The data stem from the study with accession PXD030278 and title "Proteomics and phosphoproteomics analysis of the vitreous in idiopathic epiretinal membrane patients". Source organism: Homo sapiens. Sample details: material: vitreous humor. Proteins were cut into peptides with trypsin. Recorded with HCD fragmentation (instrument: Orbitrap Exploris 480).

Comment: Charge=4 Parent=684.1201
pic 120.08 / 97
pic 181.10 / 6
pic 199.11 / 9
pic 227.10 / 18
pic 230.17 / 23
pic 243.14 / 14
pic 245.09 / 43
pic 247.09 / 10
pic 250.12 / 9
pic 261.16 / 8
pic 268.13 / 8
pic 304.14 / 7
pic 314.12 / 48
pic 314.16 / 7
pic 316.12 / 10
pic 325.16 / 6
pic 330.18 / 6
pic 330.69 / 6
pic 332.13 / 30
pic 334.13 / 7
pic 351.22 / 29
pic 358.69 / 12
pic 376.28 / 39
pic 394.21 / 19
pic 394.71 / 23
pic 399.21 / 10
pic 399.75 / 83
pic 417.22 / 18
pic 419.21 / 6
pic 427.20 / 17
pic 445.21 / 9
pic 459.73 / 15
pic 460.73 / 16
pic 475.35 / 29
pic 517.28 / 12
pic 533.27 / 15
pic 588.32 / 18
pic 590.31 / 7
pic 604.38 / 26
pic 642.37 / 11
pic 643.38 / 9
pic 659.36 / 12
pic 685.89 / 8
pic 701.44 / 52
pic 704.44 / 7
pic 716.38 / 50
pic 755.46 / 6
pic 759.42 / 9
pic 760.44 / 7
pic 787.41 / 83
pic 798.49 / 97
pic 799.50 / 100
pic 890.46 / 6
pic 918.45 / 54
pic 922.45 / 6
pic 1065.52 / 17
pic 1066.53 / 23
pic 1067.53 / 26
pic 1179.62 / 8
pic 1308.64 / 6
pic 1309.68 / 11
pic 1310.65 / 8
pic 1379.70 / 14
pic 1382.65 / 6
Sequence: (+229.16)-GTEAAGAMFLEAIPM(+15.99)SIPPEVK(+229.16) (confidence 0.99)
Modified residues: a TMT 6/10/11-plex tag on the N-terminus, oxidation on M15 and a TMT 6/10/11-plex tag on K22
Molecular formula: C117[13C]8H203N25[15N]2O36S2
Intensity explained: 75%
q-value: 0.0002
Protein match: Alpha-1-antitrypsin (SERPINA1, P01009)
Residues: 368-389
Order taken from the database: G1-E3, L10-I17
Annotation: {"y5 isotope": 799.50, "immonium F": 120.08, "y5": 798.49, "b7": 787.41, "y5²⁺": 399.75, "b8": 918.45, "y4": 701.44, "b6": 716.38, "internal PM(+15.99)S-H2O": 314.12, "internal PM(+15.99)": 245.09, "y1": 376.28, "internal PM(+15.99)S": 332.13, "y4²⁺": 351.22, "y2": 475.35, "y3": 604.38, "b9 2nd isotope": 1067.53, "b9 isotope": 1066.53, "whole tag": 230.17, "internal PE": 227.10, "b4": 588.32, "b9": 1065.52, "internal LE": 243.14, "b5": 659.36, "b3": 517.28, "internal PE-CO": 199.11, "a7": 759.42, "internal IPM(+15.99)S": 445.21, "internal FL": 261.16, "a8": 890.46}